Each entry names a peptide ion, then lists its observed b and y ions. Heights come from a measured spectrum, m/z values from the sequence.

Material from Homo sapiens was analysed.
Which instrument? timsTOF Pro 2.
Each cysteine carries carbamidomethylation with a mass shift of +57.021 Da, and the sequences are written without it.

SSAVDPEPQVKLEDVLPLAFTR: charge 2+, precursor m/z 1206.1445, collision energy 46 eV
BEGIN PEAKS
  460.204 1000 "b5+"
  557.257 759 "b6+"
  686.299 279 "b7+"
  911.411 127 "b9+"
  916.561 595 "y8+"
  1401.810 354 "y12+"
  1495.728 544 "b14+"
END PEAKS

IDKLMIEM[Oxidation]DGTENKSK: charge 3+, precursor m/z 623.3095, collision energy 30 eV
BEGIN PEAKS
  229.118 373 "b2+"
  357.213 686 "b3+"
  362.240 216 "y3+"
  382.201 399 "y7++"
  439.714 516 "y8++"
  470.297 458 "b4+"
  476.283 386 "y4+"
  513.232 274 "y9++"
  577.753 660 "y10++"
  601.338 444 "b5+"
  605.325 366 "y5+"
  634.295 458 "y11++"
  699.816 373 "y12++"
  706.373 346 "y6+"
  714.422 333 "b6+"
  756.358 869 "y13++"
  763.394 458 "y7+"
  820.405 497 "y14++"
  843.464 85 "b7+"
  861.408 301 "b15++"
  877.919 464 "y15++"
  878.421 1000 "y8+"
  1025.457 203 "y9+"
  1105.527 288 "b9+"
  1154.499 490 "y10+"
  1267.583 170 "y11+"
END PEAKS

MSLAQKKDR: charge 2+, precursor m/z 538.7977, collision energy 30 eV
BEGIN PEAKS
  219.080 436 "b2+"
  290.146 218 "y2+"
  332.164 398 "b3+"
  403.201 346 "b4+"
  418.241 707 "y3+"
  531.260 301 "b5+"
  546.336 1000 "y4+"
  674.394 692 "y5+"
  745.432 556 "y6+"
  858.516 406 "y7+"
  902.476 489 "b8+"
  945.548 444 "y8+"
END PEAKS

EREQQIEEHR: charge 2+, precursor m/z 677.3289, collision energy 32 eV
BEGIN PEAKS
  312.178 99 "y2+"
  543.252 99 "b4+"
  570.263 327 "y4+"
  671.311 376 "b5+"
  913.437 238 "b7+"
  1042.480 1000 "b8+"
  1179.539 99 "b9+"
END PEAKS

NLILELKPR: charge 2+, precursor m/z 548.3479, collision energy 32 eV
BEGIN PEAKS
  228.134 260 "b2+"
  272.172 67 "y2+"
  341.218 91 "b3+"
  400.267 101 "y3+"
  454.302 45 "b4+"
  513.351 237 "y4+"
  583.345 37 "b5+"
  642.393 456 "y5+"
  696.429 20 "b6+"
  755.477 1000 "y6+"
  868.561 169 "y7+"
  921.577 45 "b8+"
  981.646 42 "y8+"
END PEAKS

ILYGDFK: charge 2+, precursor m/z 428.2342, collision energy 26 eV
BEGIN PEAKS
  294.181 84 "y2+"
  409.208 104 "y3+"
  466.230 235 "y4+"
  562.287 12 "b5+"
  629.293 1000 "y5+"
  742.377 827 "y6+"
END PEAKS

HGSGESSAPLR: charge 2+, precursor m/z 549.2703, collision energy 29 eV
BEGIN PEAKS
  282.120 645 "b3+"
  339.141 224 "b4+"
  385.256 477 "y3+"
  456.293 439 "y4+"
  468.184 495 "b5+"
  543.325 495 "y5+"
  555.216 383 "b6+"
  630.357 458 "y6+"
  642.248 93 "b7+"
  713.285 299 "b8+"
  759.400 374 "y7+"
  816.421 654 "y8+"
  903.453 1000 "y9+"
  923.422 439 "b10+"
  960.474 832 "y10+"
END PEAKS